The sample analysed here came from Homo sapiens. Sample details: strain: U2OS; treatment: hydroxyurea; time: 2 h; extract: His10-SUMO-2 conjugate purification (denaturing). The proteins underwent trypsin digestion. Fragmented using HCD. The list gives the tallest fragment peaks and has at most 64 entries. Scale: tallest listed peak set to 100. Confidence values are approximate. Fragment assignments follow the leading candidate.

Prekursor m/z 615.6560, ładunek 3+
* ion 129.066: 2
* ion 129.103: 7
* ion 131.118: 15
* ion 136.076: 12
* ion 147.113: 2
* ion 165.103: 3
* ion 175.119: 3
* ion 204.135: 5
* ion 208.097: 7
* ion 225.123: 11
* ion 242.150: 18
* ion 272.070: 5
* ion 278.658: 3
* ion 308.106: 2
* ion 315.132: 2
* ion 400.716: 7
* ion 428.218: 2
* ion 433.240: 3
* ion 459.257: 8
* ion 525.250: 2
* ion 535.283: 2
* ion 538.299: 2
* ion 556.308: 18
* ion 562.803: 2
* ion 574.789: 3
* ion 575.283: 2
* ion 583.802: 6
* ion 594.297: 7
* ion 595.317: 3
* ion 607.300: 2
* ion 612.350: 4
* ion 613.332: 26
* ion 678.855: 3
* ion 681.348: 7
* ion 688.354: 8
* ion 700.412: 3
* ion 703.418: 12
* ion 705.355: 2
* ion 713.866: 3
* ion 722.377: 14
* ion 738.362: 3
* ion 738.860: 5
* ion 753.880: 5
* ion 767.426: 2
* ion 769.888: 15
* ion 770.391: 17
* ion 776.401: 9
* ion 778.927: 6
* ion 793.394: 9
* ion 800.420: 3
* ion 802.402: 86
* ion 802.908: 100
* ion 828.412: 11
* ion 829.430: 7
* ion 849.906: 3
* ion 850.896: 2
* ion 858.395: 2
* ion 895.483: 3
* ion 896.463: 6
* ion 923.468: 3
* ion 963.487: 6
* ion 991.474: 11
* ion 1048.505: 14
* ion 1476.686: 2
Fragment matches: 147.113 -> y1 +K | 204.135 -> y2 +G | 459.257 -> y5 +PGT | 556.308 -> y6 +P | 278.658 -> y6(2+) | 613.332 -> y7 +G | 776.401 -> y8 +Y | 923.468 -> y9 +F | 705.355 -> y13(2+) | 753.880 -> y14(2+) +P | 802.402 -> y15(2+) +P | 242.150 -> b2 +IQ | 535.283 -> b9(2+) | 129.103 -> y1-18 | 538.299 -> y6-18 | 595.317 -> y7-18 | 793.394 -> y15-18(2+) | 225.123 -> b2-17 | 681.348 -> internal PPRGC(cam)L | 136.076 -> Imm-Y | 802.908 -> y15(2+) 13C
Assignment: IQPPRGC(cam)LFYGPPGTGK (99%)
Mods: carbamidomethylation on C7
Formula: C84H129N23O22S
Observed mass: 1843.946 Da
Residues the ladder does not order: I1-Q2, R5-L8, P13-T15